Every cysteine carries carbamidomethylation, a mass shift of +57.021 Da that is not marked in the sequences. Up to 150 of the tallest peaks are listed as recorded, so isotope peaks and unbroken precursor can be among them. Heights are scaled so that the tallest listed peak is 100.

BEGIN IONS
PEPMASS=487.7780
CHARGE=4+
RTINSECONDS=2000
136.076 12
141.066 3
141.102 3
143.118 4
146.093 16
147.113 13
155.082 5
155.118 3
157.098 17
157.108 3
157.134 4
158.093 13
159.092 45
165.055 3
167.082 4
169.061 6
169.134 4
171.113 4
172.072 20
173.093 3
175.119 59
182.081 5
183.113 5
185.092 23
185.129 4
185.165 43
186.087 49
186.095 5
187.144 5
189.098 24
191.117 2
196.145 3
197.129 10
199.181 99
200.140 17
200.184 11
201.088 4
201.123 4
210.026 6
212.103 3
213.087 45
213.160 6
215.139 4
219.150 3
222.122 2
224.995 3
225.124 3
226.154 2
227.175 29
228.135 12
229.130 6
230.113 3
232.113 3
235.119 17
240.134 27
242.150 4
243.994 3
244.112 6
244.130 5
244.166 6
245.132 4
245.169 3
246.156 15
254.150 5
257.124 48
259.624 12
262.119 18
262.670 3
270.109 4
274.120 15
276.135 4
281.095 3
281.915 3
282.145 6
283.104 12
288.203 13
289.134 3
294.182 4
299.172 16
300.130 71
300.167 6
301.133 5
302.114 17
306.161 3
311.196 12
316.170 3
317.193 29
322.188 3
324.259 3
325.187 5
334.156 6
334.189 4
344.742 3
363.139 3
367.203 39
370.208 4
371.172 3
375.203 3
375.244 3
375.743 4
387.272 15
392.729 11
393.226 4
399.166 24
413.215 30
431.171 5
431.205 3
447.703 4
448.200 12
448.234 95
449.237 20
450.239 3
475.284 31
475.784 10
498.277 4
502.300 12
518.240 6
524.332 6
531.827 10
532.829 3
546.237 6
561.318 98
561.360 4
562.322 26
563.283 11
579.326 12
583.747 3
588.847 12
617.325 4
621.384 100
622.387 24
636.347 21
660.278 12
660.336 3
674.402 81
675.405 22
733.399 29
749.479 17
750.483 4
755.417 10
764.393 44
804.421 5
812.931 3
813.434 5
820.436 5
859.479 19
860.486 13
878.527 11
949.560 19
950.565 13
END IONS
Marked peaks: 175.119 (y1+ +R); 288.203 (y2+ +L); 387.272 (y3+ +V); 524.332 (y4+ +H); 262.670 (y4++); 621.384 (y5+ +P); 311.196 (y5++); 749.479 (y6+ +K); 375.244 (y6++); 878.527 (y7+ +E); 949.560 (y8+ +A); 475.284 (y8++); 317.193 (y8+++); 531.827 (y9++ +I); 588.847 (y10++ +N); 755.417 (y12++ +WF); 812.931 (y13++ +D); 227.175 (b2+ +IL); 157.108 (y1-H2O+); 158.093 (y1-NH3+); 804.421 (y13-NH3++); 199.181 (a2+); 299.172 (internal-NIA); 334.189 (internal-PHV); 375.203 (internal-FNI); 399.166 (internal-PDW); 448.200 (internal-WFN); 546.237 (internal-PDWF); 660.278 (internal-PDWFN); 159.092 (imm W); 200.184 (a2+ isotope); 475.784 (y8++ isotope); 622.387 (y5+ isotope); 750.483 (y6+ isotope); 813.434 (y13++ isotope); 950.565 (y8+ isotope)
Ranked matches:
- ILPDWFNIAEKPHVLR	firm
Chemical formula: C93H142N24O22
Monoisotopic mass: 1947.0731 Da
Precursor error: +5.0 ppm
Intensity explained: 33%
Cleavages seen: 13 of 15
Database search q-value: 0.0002
From protein: Metalloprotease PmbA (pmbA, A0AAW4AIA7)
Protein positions: 281-296
Organism: Vibrio anguillarum
Observed mass: 1947.083 Da
Order taken from the database: W5-F6

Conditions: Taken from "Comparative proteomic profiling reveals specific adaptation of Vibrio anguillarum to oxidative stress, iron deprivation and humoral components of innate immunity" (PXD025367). Material from Vibrio anguillarum was analysed. Protease used: trypsin. The fragmentation method was HCD, and the measurements were made on Q Exactive.